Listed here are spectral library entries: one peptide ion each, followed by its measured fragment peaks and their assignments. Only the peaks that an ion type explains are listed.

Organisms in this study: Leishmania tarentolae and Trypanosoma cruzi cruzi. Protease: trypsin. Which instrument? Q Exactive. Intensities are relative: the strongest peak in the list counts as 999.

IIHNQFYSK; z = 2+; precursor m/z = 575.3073
84.045 63 imm(Q-17)
84.082 280 imm(K-17)
86.097 999 imm(L/I)
110.072 655 imm(H)
120.081 195 imm(F)
129.103 333 y1-18
130.087 136 y1-17
136.076 185 imm(Y)
147.113 222 y1
199.181 405 a2
227.176 49 b2
234.145 216 y2
243.108 86 internal-NQ
251.150 72 internal-IH
252.110 59 internal-HN
364.234 125 b3
544.276 61 y4
606.328 70 b5
753.403 80 b6
786.380 184 y6
923.443 242 y7
How sure: confident, 99%

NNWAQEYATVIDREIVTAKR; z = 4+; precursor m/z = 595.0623
175.118 373 y1
212.067 302 b2-17
229.092 488 b2
398.144 161 b3-17
415.171 173 b3
475.297 159 y4
486.801 211 y8^2
600.857 708 y10^2
650.386 453 y11^2
700.912 912 y12^2
701.413 999 y12^2+i
726.280 244 b6-17
727.428 146 y13-18^2
736.431 918 y13^2
743.315 157 b6
817.962 554 y14^2
818.466 618 y14^2+i
882.484 362 y15^2
882.986 615 y15^2+i
938.007 132 y16-17^2
946.507 125 y16^2
How sure: confident, 99%

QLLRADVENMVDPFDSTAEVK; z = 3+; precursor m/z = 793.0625
214.155 138 a2
218.096 65 internal-NM-28
244.092 145 internal-EN
246.090 92 internal-NM
246.182 130 y2
360.155 160 internal-DPF
446.261 82 y4
634.343 215 y6
680.376 121 b6-17
697.399 168 b6
749.369 294 y7
779.441 116 b7-17
796.471 130 b7
896.429 195 y8
908.486 114 b8-17
925.514 332 b8
993.489 999 y9
1022.528 180 b9-17
1039.554 583 b9
1108.522 632 y10
1142.604 77 a10
1153.569 90 b10-17
1170.599 243 b10
1207.592 205 y11
1241.663 65 a11
1269.651 100 b11
1384.691 212 b12
How sure: confident, 99%